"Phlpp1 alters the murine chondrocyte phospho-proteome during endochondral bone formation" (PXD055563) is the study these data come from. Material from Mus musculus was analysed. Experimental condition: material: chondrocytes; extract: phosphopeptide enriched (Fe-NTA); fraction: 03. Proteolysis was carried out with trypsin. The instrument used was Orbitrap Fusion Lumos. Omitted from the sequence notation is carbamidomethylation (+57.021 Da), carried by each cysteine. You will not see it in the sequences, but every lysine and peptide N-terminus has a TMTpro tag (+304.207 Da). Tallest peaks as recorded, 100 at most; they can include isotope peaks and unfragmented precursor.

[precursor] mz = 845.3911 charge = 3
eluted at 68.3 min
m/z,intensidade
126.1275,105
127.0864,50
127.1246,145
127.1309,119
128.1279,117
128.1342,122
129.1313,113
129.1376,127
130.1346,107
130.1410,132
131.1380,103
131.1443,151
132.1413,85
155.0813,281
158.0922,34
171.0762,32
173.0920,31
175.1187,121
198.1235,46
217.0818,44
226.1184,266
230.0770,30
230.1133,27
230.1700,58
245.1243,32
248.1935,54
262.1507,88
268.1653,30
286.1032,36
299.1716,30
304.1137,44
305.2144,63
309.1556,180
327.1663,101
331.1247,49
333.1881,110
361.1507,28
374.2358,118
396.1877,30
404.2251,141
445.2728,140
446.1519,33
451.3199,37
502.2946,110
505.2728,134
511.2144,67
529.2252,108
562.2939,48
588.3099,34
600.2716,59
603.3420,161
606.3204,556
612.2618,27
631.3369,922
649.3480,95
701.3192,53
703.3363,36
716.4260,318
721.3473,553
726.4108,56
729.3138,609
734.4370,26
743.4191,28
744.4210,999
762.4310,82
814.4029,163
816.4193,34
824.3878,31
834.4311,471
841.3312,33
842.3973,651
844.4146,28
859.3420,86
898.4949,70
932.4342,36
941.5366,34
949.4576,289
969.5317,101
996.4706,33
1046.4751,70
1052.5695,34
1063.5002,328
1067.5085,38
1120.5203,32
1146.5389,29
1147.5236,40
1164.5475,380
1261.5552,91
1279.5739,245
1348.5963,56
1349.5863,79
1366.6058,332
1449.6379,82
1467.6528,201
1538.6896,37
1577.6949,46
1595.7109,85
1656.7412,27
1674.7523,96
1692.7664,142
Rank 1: S[+79.9663]AGELPGATSDTNDIDTTAASR (prob. 99%)
PTMs: phosphorylation on S1
Calculated monoisotopic mass: 2533.1506 Da
Share of listed intensity explained: 87%
From protein: SH2B adapter protein 3 (Sh2b3, O09039)
Residues: 129-150
Taxon: Mus musculus
Observed mass: 2533.151 Da
Fragment annotation: reporter ion 126.1275, PG-CO internal 127.0864, reporter ion 127.1246, reporter ion 127.1309, reporter ion 128.1279, reporter ion 128.1342, reporter ion 129.1313, reporter ion 129.1376, reporter ion 130.1346, reporter ion 130.1410, reporter ion 131.1380, reporter ion 131.1443, reporter ion 132.1413, PG internal 155.0813, y1-NH3 158.0922, AT internal 173.0920, y1 175.1187, DT internal 217.0818, PGA internal 226.1184, ND internal 230.0770, GAT internal 230.1133, y2-NH3 245.1243, y2 262.1507, LPG internal 268.1653, TSD-H2O internal 286.1032, TSD internal 304.1137, tag ion 305.2144, PGAT internal 327.1663, DTN internal 331.1247, y3 333.1881, y4 404.2251, b2-H3PO4 445.2728, DTND internal 446.1519, b3-H3PO4 502.2946, y5 505.2728, PGATSD internal 529.2252, y6-H2O 588.3099, b3 600.2716, y6 606.3204, b4-H3PO4 631.3369, a4 701.3192, y7-H2O 703.3363, y7 721.3473, b4 729.3138, b5-H3PO4 744.4210, a5 814.4029, y8-H2O 816.4193, b5-H2O 824.3878, y8 834.4311, b5 842.3973, b7-H3PO4 898.4949, y9-NH3 932.4342, y9 949.4576, b8-H3PO4 969.5317, b7 996.4706, y10-NH3 1046.4751, y10 1063.5002, b8 1067.5085, y11-H2O 1146.5389, y11-NH3 1147.5236, y11 1164.5475, y12-H2O 1261.5552, y12 1279.5739, y13-H2O 1348.5963, y13-NH3 1349.5863, y13 1366.6058, y14-H2O 1449.6379, y14 1467.6528, y15 1538.6896, y16-H2O 1577.6949, y16 1595.7109, y17-H2O 1674.7523, y17 1692.7664